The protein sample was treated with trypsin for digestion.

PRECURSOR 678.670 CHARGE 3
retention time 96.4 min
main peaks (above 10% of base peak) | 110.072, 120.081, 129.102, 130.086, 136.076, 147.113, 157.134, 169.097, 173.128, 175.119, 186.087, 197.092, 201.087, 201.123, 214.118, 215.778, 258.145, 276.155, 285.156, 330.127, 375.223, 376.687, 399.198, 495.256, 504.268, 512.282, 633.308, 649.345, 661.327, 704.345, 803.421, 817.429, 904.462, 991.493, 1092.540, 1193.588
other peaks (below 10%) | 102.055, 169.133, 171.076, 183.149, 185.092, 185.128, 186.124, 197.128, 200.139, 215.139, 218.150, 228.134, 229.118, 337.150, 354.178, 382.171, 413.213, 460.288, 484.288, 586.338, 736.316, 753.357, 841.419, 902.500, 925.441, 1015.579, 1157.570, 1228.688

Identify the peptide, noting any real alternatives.
VNANIGNSATTSSIAEEVEK, probability 99%

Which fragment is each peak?
102.06: immonium E, 129.10: y1-H2O, 130.09: y1-NH3, 147.11: y1, 157.13: internal IA-CO, 173.13: internal SI-CO, 185.13: internal IA, 186.09: internal NA, 186.12: a2, 197.09: b2-NH3, 200.14: internal NI-CO, 201.09: internal AE, 201.12: internal SI, 214.12: b2, 228.13: internal NI, 229.12: internal EV, 258.15: y2-H2O, 276.16: y2, 285.16: b3, 330.13: internal AEE, 375.22: y3, 382.17: b4-NH3, 399.20: b4, 413.21: internal NANI, 484.29: a5, 495.26: b5-NH3, 504.27: y4, 512.28: b5, 633.31: y5, 704.35: y6, 753.36: b8-NH3, 817.43: y7, 841.42: b9, 904.46: y8, 925.44: b10-NH3, 991.49: y9, 1092.54: y10, 1193.59: y11

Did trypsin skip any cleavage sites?
Zero.

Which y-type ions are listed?
y1, y2, y3, y4, y5, y6, y7, y8, y9, y10 and y11.

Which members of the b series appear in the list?
b2, b3, b4, b5 and b9.